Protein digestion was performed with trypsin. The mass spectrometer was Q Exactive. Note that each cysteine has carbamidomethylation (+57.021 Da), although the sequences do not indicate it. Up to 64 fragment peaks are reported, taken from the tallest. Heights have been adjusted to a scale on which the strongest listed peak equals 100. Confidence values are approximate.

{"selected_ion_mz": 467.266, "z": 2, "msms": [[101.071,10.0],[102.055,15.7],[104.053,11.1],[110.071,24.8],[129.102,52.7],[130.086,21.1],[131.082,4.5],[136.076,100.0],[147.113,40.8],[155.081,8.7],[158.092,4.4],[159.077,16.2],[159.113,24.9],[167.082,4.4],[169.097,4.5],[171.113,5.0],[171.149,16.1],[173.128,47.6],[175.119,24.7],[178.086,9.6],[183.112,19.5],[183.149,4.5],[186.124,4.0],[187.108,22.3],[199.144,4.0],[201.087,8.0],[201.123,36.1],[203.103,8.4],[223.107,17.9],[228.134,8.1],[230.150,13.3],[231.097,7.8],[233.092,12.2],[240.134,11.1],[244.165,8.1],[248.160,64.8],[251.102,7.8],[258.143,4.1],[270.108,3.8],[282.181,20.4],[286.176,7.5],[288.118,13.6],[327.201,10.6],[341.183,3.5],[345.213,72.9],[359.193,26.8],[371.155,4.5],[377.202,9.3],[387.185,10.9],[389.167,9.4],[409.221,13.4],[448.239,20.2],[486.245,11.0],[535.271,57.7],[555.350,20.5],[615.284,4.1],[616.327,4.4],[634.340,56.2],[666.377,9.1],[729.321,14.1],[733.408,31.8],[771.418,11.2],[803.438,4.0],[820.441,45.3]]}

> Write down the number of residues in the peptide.
The peptide is 9 residues long.

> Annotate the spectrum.
147.113 (y1); 248.160 (y2); 377.202 (y3); 448.239 (y4); 535.271 (y5); 634.340 (y6); 733.408 (y7); 820.441 (y8); 201.123 (b2); 129.102 (y1-18); 130.086 (y1-17); 230.150 (y2-18); 359.193 (y3-18); 616.327 (y6-18); 183.112 (b2-18); 282.181 (b3-18); 173.128 (a2); 131.082 (internal SA-28); 159.077 (internal SA); 159.113 (internal SV-28); 169.097 (internal SV-18); 171.149 (internal VV-28); 187.108 (internal SV); 199.144 (internal VV); 201.087 (internal AE); 203.103 (internal ET-28); 231.097 (internal ET); 240.134 (internal VSA-18); 258.143 (internal VSA); 270.108 (internal SAE-18); 286.176 (internal SVV); 288.118 (internal SAE); 387.185 (internal VSAE); 389.167 (internal SAET); 102.055 (imm. E)

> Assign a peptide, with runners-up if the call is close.
ISVVSAETK
Assignment confidence: very strong